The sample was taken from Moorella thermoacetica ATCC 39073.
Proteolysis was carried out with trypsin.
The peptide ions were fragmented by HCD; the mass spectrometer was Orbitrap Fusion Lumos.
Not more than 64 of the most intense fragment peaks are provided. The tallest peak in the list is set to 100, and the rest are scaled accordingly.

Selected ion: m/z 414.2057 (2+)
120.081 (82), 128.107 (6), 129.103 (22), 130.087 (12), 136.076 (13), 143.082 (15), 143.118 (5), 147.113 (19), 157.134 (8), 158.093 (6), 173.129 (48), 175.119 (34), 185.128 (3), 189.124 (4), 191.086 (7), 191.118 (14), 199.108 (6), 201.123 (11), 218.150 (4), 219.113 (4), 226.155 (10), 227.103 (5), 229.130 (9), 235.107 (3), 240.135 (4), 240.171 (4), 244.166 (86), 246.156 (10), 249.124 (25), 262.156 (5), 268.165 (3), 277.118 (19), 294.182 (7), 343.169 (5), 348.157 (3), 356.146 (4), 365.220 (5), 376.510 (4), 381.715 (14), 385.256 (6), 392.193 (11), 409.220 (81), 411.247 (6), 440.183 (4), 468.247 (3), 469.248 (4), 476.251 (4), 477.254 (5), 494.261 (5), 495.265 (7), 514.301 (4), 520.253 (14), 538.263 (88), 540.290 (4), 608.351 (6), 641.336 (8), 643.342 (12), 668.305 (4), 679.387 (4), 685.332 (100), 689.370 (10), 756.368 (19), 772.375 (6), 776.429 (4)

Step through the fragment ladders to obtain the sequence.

A neutral mass of 826.397 Da follows from the precursor at m/z 414.2057 with charge 2+.

y ions in order from the C-terminus, measured from water plus a proton (19.018):
y1 175.119: +156.101 = R
y2 246.156: +71.037 = A
y3 409.220: +163.064 = Y
y4 538.263: +129.043 = E
y5 685.332: +147.069 = F
y6 756.368: +71.036 = A
From the final y ion to the whole peptide (MH+): 71.04 = A

The match is the peptide AAFEYAR. Its calculated mass is 826.397 Da.

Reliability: 0.99
Explained peaks: 175.119 y1; 246.156 y2; 409.220 y3; 538.263 y4; 685.332 y5; 343.169 y5^2; 756.368 y6; 143.082 b2; 158.093 y1-NH3; 229.130 y2-NH3; 392.193 y3-NH3; 520.253 y4-H2O; 668.305 y5-NH3; 262.156 a3; 191.118 internal-AF-CO; 219.113 internal-AF; 235.107 internal-YA; 249.124 internal-FE-CO; 277.118 internal-FE; 348.157 internal-AFE; 440.183 internal-FEY; 120.081 F immonium; 136.076 Y immonium